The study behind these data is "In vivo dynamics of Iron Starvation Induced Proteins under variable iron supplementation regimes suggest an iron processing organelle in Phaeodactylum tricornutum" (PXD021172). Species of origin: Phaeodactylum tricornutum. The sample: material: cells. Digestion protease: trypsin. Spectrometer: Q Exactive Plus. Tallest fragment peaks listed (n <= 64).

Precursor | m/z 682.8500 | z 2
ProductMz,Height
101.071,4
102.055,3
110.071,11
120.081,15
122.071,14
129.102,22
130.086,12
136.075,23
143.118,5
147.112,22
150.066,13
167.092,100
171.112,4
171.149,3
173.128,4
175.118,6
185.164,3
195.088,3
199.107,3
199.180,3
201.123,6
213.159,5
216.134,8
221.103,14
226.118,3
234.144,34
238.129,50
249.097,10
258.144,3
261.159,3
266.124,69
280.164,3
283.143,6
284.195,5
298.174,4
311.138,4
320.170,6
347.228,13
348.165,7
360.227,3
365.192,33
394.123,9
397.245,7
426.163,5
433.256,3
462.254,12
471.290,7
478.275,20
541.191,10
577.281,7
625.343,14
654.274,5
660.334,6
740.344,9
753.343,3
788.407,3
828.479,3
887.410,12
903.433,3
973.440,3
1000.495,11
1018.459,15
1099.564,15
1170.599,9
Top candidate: [Carbamidomethyl]-HAVIFYDDLSK
Reliability: 0.50
Alternative assignments: H[Carbamidomethyl]AVIFYDDLSK [0.40]
Neutral mass: 1363.685 Da
Explained peaks (top candidate):
  110.071 Imm-H
  120.081 Imm-F
  129.102 y1-H2O
  130.086 y1-NH3
  136.075 Imm-Y
  143.118 internal AV-CO
  147.112 y1
  167.092 a1
  171.112 internal AV
  173.128 internal LS-CO
  185.164 internal VI-CO
  195.088 b1
  201.123 internal LS
  213.159 internal VI
  216.134 y2-H2O
  234.144 y2
  238.129 a2
  261.159 internal IF
  266.124 b2
  283.143 internal FY-CO
  284.195 internal AVI
  311.138 internal FY
  347.228 y3
  360.227 internal VIF
  365.192 b3
  394.123 internal YDD
  426.163 internal FYD
  462.254 y4
  478.275 b4
  541.191 internal FYDD
  577.281 y5
  625.343 b5
  740.344 y6
  788.407 b6
  887.410 y7
  903.433 b7
  1000.495 y8
  1018.459 b8
  1099.564 y9
  1170.599 y10